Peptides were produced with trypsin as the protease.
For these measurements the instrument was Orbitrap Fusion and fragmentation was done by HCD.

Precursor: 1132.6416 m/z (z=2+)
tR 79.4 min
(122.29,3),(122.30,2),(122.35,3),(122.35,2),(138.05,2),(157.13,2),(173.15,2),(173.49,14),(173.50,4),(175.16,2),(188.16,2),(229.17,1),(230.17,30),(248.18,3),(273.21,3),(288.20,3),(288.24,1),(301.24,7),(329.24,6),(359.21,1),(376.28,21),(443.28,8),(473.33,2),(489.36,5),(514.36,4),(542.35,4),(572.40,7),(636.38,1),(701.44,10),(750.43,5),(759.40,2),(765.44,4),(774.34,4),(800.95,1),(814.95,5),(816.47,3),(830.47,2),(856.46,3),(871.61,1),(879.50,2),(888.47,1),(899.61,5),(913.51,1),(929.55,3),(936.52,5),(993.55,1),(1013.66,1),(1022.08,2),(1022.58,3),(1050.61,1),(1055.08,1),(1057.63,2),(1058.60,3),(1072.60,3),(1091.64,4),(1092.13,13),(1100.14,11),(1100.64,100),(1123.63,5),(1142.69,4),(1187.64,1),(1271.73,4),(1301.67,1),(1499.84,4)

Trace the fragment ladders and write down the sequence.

Converting the precursor at m/z 1132.6416 (2+) to neutral mass gives 2263.269 Da.

The y series is read from the C-terminus and starts from water plus a proton (19.018):
y1 376.28: +357.26 = K(+229.16)
y2 489.36: +113.08 = L/I
y4 765.44: +276.08 = possibly E + M(+15.99)
y6 993.55: +228.11 = possibly D + L/I, or E + V, or M + P
The whole peptide (MH+) lies 1270.73 above the last y ion, matching a gap (residues unknown)

For the b series, read from the N-terminus and start from a proton (1.007):
b1 329.24: +328.23 = V with the terminal +229.16
b2 443.28: +114.04 = N
b3 542.35: +99.07 = V
b4 899.61: +357.26 = K(+229.16)
b5 1013.66: +114.05 = N
b6 1142.69: +129.03 = E
b7 1271.73: +129.04 = E
b9 1499.84: +228.11 = possibly D + L/I, or E + V, or M + P

What the steps support is [TMT6plex]-VNVK[TMT6plex]NEE{228.11}{276.08}LK[TMT6plex]; they leave the rest open. Each L may be isoleucine.

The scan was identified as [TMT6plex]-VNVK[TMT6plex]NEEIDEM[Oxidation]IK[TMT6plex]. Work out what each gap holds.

ID accounts for the 228.11 gap (calc. 228.111).
EM[Oxidation] accounts for the 276.08 gap (calc. 276.078).
Peptide mass: 2263.270 Da (calculated).

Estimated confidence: 99%
Peak identities: 1100.64 precursor-CH4SO^2, 230.17 intact tag, 376.28 y1, 701.44 y4-CH4SO, 443.28 b2, 301.24 a1, 572.40 y3-CH4SO, 329.24 b1, 489.36 y2, 1123.63 precursor-H2O^2, 814.95 b10^2, 899.61 b4, 750.43 b9^2, 765.44 y4, 1499.84 b9, 1271.73 b7, 542.35 b3, 1142.69 b6, 514.36 a3, 929.55 y6-CH4SO, 816.47 y5-CH4SO, 1013.66 b5, 1301.67 y9-CH4SO, 888.47 b11^2, 871.61 a4, 993.55 y6, 1187.64 y8-CH4SO